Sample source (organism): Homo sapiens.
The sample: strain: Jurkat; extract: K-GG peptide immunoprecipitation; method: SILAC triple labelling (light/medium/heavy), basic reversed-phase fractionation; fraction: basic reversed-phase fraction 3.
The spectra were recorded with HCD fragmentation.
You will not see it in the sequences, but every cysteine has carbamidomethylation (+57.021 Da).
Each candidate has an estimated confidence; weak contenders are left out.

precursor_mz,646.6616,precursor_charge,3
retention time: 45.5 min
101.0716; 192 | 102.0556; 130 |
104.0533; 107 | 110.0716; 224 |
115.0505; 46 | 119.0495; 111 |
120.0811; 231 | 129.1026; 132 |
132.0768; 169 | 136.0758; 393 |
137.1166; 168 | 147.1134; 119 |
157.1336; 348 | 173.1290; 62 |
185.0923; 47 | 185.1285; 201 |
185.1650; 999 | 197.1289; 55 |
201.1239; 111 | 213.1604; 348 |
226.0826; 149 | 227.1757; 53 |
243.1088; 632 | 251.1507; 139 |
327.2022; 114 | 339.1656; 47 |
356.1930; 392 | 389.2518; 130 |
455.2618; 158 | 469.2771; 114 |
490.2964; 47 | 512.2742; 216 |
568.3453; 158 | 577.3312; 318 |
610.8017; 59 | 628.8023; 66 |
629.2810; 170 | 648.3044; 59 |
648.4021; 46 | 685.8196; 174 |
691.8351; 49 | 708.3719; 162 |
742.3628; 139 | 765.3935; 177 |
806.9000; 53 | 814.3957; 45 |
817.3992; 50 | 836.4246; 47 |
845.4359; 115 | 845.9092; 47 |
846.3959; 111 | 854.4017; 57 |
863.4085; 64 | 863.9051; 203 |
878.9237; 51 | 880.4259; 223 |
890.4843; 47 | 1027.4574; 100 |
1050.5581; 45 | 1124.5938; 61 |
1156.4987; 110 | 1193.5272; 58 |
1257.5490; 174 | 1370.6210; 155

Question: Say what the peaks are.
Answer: 389.2518 (y3 +KKN), 490.2964 (y4 +T), 577.3312 (y5 +S), 708.3719 (y6 +M), 765.3935 (y7 +G), 880.4259 (y8 +D), 1027.4574 (y9 +M(+15.99)), 1156.4987 (y10 +E), 1257.5490 (y11 +T), 629.2810 (y11²⁺), 1370.6210 (y12 +L), 685.8196 (y12²⁺), 742.3628 (y13²⁺ +I), 863.4085 (y15²⁺ +NQ), 213.1604 (b2 +VI), 327.2022 (b3 +N), 455.2618 (b4 +Q), 568.3453 (b5 +I), 115.0505 (y1-H2O), 854.4017 (y15-H2O²⁺), 185.1650 (a2), 227.1757 (IL internal), 243.1088 (NQ internal), 356.1930 (INQ internal), 469.2771 (INQI internal), 101.0716 (immonium Q), 102.0556 (immonium E), 104.0533 (immonium M)

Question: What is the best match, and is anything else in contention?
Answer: {"VINQILTEM(+15.99)DGMSTKKN": 0.99}